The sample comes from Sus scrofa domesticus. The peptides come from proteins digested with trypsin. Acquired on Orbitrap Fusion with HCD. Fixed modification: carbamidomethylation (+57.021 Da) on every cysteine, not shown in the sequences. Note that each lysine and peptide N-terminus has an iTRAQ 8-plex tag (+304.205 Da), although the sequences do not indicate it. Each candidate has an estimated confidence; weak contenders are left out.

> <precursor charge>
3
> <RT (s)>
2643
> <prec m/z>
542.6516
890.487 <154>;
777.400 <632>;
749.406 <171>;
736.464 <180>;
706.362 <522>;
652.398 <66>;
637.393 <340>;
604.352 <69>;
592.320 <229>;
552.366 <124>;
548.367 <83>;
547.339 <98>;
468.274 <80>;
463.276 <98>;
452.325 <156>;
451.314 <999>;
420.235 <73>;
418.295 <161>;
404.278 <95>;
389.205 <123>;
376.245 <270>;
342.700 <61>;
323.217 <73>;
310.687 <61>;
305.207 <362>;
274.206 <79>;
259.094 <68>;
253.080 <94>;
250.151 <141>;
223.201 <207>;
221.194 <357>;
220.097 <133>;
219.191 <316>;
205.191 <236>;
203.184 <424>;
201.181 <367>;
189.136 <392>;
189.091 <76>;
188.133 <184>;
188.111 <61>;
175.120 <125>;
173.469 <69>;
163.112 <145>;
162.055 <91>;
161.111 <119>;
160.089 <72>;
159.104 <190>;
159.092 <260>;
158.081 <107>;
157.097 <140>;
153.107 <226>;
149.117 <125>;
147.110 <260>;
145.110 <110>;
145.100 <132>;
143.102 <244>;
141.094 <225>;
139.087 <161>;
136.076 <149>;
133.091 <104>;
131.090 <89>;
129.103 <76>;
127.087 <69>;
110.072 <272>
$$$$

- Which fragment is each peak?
  451.31 → y1
777.40 → b5
706.36 → b4
637.39 → y2
376.25 → b1
159.09 → imm(W)
592.32 → b3
736.46 → y3
749.41 → a5
890.49 → b6
463.28 → b2
310.69 → y2-NH3++

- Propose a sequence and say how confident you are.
  ASENAIVWK
ID confidence: 0.99

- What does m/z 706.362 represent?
  The peak at m/z 706.362 comes from b4, that is, the first 4 residues (ASEN), charge 1+.